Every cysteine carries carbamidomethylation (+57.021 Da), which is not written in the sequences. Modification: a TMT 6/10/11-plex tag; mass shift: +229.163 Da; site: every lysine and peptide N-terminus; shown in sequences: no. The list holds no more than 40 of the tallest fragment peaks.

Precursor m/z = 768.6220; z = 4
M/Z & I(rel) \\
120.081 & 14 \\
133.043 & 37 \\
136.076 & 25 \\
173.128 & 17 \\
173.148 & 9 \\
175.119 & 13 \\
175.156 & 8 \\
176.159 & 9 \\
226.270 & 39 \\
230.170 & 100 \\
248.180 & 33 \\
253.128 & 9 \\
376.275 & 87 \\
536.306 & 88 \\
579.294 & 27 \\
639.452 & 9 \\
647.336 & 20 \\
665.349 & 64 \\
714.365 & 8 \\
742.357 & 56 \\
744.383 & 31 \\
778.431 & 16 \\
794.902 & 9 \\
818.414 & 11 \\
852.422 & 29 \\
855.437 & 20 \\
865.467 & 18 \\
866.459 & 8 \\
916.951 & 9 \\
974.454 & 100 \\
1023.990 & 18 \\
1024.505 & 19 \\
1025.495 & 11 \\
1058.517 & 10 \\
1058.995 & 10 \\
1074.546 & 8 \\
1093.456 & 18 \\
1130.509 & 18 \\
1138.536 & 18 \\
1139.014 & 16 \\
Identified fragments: [(133.043, "imm C(cam)"), (136.076, "imm Y"), (230.170, "intact tag"), (376.275, "y1"), (536.306, "y2"), (579.294, "b3"), (647.336, "y3-H2O"), (665.349, "y3"), (714.365, "a4"), (742.357, "b4"), (744.383, "b8++"), (778.431, "y4"), (794.902, "b9++"), (852.422, "b10++"), (855.437, "b5"), (865.467, "y5"), (916.951, "b11++"), (974.454, "b12++"), (1023.990, "b13++"), (1025.495, "y6"), (1130.509, "b7"), (1139.014, "b15-NH3++")]
First choice: YGEYICDKTDEDVCSLECK, probability 99%
Bond coverage: 15 of 18
Source protein: Probable ATP-dependent RNA helicase DDX59 (DDX59, Q5T1V6)
Location: 114-132
Taxon: Homo sapiens
Residues the ladder does not order: Y1-E3, C6-D7

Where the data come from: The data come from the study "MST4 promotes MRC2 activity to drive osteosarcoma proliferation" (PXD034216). Source species: Homo sapiens. Sample conditions: strain: SaOS-2; material: osteosarcoma cells; tmt mix: MST4 overexpression and empty vector control, three replicates each. Enzyme: trypsin. Acquisition details: instrument Orbitrap Fusion, fragmentation HCD.